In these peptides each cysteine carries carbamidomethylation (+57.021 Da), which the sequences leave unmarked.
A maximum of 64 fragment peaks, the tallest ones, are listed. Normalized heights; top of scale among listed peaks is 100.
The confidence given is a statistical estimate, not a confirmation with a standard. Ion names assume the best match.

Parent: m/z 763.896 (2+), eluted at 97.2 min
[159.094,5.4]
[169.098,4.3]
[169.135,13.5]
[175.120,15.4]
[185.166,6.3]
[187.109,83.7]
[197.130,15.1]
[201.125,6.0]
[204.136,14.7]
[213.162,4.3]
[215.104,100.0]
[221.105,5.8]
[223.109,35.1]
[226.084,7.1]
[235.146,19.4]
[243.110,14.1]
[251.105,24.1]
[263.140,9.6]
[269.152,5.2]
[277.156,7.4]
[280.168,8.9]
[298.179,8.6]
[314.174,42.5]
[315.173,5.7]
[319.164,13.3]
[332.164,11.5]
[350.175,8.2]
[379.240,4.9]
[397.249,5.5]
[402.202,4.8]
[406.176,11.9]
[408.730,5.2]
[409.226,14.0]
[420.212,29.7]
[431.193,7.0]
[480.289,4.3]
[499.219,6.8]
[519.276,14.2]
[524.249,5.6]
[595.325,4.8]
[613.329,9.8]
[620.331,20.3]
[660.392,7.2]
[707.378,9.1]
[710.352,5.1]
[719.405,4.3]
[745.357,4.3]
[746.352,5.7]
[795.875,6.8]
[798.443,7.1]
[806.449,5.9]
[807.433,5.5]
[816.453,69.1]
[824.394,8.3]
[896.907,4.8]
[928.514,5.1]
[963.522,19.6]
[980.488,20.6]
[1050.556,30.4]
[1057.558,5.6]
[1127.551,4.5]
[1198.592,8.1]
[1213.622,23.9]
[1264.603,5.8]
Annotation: 204.14: y2 +GK, 319.16: y3 +N[Deamidated], 420.21: y4 +T, 620.33: y6 +TV, 719.41: y7 +V, 816.45: y8 +P, 408.73: y8^2, 963.52: y9 +F, 1050.56: y10 +S, 1213.62: y11 +Y, 215.10: b2 +DV, 314.17: b3 +V, 402.20: y4-18, 798.44: y8-18, 187.11: a2, 169.14: internal-PV-28, 197.13: internal-PV, 201.13: internal-VT, 223.11: internal-YS-28, 235.15: internal-VY-28, 251.11: internal-YS, 263.14: internal-VY, 280.17: internal-PVT-18, 298.18: internal-PVT, 332.16: internal-SFP, 350.18: internal-VYS, 397.25: internal-PVTV, 613.33: internal-PVTVTN[Deamidated]
Candidate sequences: {"DVVYSFPVTVTN[Deamidated]GK": "very high"}
From protein: Malate dehydrogenase (692952, A0A8R2C7F7) | Residues: 304-317 | Protein's organism: Bombyx mori | Residues the ladder does not order: D1-V2, T9-V10, G13-K14

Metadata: The sample analysed here came from Bombyx mori. Sample conditions: material: whole animal; time: egg, freshly laid (white); stage: egg. Protease: trypsin. MS instrument: Orbitrap Exploris 480 | fragmentation: HCD.